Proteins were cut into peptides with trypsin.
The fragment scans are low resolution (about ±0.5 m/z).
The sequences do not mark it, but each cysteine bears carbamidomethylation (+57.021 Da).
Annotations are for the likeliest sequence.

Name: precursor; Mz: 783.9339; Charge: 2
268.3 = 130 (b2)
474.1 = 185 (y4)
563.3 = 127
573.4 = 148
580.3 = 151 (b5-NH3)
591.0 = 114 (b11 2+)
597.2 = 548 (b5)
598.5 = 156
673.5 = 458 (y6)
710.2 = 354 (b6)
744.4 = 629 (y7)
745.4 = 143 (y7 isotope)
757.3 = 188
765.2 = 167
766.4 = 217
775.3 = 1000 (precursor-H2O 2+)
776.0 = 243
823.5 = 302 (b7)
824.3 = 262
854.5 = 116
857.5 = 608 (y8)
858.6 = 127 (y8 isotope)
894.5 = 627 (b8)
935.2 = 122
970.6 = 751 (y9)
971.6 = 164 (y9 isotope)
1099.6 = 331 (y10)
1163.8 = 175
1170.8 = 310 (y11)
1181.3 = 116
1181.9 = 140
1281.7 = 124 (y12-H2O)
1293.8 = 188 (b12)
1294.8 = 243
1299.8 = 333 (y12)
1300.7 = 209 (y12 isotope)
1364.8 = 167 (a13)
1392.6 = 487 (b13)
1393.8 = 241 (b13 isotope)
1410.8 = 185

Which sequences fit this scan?
[Gln->pyro-Glu]-QREAELLAAQSLVR [firm, 99%]